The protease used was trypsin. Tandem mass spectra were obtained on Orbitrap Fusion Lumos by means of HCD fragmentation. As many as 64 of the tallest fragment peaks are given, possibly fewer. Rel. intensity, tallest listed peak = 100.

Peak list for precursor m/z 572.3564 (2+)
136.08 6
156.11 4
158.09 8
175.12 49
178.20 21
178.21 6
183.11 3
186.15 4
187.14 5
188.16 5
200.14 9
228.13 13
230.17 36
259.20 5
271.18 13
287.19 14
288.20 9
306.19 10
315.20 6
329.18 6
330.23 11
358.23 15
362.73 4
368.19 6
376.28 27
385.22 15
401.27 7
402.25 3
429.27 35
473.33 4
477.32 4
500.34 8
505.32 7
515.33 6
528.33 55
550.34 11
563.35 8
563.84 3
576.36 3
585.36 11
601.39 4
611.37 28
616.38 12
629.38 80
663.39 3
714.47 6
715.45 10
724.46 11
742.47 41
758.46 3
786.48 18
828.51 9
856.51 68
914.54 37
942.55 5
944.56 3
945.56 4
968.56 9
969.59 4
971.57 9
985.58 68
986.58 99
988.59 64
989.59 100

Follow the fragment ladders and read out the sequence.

Precursor m/z = 572.3564, charge = 2+, neutral mass = 1142.698 Da.

Here is the y series, read from the C-terminus and starting from water plus a proton (19.018):
y1 175.12: +156.10 = R
y2 288.20: +113.08 = L/I
y3 402.25: +114.05 = N
y4 515.33: +113.08 = L/I
y5 616.38: +101.05 = T
y6 715.45: +99.07 = V
y7 786.48: +71.03 = A
Gap from the last y ion to MH+: 357.23 = a mass that would fit Q, or A + G, after taking off the terminal +229.16

b series, N-terminal end first, starting from the mass of a proton (1.007):
b1 287.19: +286.18 = G with the terminal +229.16
b2 358.23: +71.04 = A
b3 429.27: +71.04 = A
b4 528.33: +99.06 = V
b5 629.38: +101.05 = T
b6 742.47: +113.09 = L/I
b7 856.51: +114.04 = N
b8 969.59: +113.08 = L/I
MH+ minus water minus the last b ion: 156.10 = R

The sequence assigned to this spectrum is [TMT6plex]-GAAVTLNIR, and its computed mass is 1142.697 Da. The mass differences alone cannot distinguish L from I.

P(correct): 0.99
Annotated peaks:
y1-NH3 158.09
y1 175.12
int. LN-CO 200.14
int. LN 228.13
tag ion 230.17
a1 259.20
y2-NH3 271.18
b1 287.19
y2 288.20
int. TLN 329.18
a2 330.23
b2 358.23
y3-NH3 385.22
a3 401.27
y3 402.25
b3 429.27
a4 500.34
y4 515.33
b4 528.33
precursor-H2O++ 563.35
precursor-NH3++ 563.84
a5 601.39
b5-H2O 611.37
y5 616.38
b5 629.38
a6 714.47
y6 715.45
b6-H2O 724.46
b6 742.47
y7 786.48
a7 828.51
b7 856.51
b8 969.59